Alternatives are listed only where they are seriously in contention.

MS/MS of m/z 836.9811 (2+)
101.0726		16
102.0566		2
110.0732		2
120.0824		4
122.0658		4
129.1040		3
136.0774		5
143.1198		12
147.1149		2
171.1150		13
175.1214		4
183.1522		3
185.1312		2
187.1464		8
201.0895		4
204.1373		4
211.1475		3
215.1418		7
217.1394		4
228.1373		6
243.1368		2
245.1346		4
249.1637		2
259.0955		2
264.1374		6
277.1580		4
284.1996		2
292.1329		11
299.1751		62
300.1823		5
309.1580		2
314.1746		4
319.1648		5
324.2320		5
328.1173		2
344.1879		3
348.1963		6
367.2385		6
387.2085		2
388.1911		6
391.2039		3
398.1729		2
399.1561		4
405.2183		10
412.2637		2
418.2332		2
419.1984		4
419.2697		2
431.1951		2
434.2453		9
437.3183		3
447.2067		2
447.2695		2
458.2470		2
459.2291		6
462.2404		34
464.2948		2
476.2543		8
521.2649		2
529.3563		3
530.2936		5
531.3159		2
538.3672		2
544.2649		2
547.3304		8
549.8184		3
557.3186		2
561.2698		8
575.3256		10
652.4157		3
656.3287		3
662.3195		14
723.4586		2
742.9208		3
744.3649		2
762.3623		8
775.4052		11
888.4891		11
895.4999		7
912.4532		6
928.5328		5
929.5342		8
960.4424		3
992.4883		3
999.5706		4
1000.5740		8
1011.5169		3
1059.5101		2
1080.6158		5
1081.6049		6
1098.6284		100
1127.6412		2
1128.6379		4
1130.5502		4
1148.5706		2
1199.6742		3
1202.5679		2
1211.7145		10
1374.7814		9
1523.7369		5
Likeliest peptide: AVQYLPILLTNGADGK - firm, 99%
Modified residues: none | Chemical formula: C76H125N19O23 | Theoretical neutral mass: 1671.9196 Da | Error: +16.8 ppm | Explained intensity: 65% | Cleavages seen: 11 of 15 | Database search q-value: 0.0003 | Measured neutral mass: 1671.948 Da
Matched peaks: {"imm. Q": 101.0726, "y1-18": 129.1040, "imm. Y": 136.0774, "a2": 143.1198, "y1": 147.1149, "b2": 171.1150, "int LP-28": 183.1522, "y2": 204.1373, "int LP": 211.1475, "int VQ": 228.1373, "int YL-28": 249.1637, "int QY-28": 264.1374, "int YL": 277.1580, "int QY": 292.1329, "b3": 299.1751, "y3": 319.1648, "int LPI": 324.2320, "int VQY": 391.2039, "int QYL": 405.2183, "a4": 434.2453, "int LPIL": 437.3183, "b4": 462.2404, "int PILLT": 538.3672, "a5": 547.3304, "y11^2+": 549.8184, "b5-18": 557.3186, "y6": 561.2698, "b5": 575.3256, "int PILLTN": 652.4157, "y7": 662.3195, "y14-18^2+": 742.9208, "y8": 775.4052, "y9": 888.4891, "y11-18": 1080.6158, "y11-17": 1081.6049, "y11": 1098.6284, "y12": 1211.7145, "y13": 1374.7814}
Likely also present: TLEEAQAGDNIGALLR (2+), giving y1 175.1214, b2 215.1418, b3 344.1879, y5 529.3563, b5 544.2649, y9 928.5328, y10 999.5706

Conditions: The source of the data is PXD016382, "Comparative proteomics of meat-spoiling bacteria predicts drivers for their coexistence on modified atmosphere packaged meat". Experimental condition: material: bacterial cells; medium: meat simulation medium; time: exponential growth phase. The digesting enzyme was trypsin. Note that the data were acquired on Q Exactive HF-X with HCD fragmentation.